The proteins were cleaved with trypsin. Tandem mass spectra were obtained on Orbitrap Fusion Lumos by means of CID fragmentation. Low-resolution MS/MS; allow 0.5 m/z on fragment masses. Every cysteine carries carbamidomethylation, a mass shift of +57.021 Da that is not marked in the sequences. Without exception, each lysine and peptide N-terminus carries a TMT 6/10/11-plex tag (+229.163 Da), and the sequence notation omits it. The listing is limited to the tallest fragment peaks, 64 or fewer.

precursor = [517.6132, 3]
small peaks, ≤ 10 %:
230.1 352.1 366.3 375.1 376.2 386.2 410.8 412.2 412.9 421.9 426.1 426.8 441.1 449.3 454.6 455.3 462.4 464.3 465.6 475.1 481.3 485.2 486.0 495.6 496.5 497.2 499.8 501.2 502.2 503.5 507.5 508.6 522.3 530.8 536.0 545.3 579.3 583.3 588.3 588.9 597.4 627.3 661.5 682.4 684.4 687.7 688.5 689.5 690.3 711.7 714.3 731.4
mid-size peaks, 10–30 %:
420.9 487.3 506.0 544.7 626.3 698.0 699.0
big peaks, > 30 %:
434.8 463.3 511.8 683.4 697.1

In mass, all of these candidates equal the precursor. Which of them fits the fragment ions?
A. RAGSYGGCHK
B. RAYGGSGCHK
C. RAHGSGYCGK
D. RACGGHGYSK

Final answer: D, RACGGHGYSK.

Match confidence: 0.99
Fragment annotation:
376.2: y1
410.8: y5++
426.1: b6-H2O++ or b6-NH3++
434.8: b6++
454.6: b7-H2O++ or b7-NH3++
463.3: y2
464.3: y2 M+1
511.8: precursor-H2O+++
544.7: b8++
583.3: y9++
626.3: y3
627.3: y3 M+1
683.4: y4
684.4: y4 M+1
731.4: b5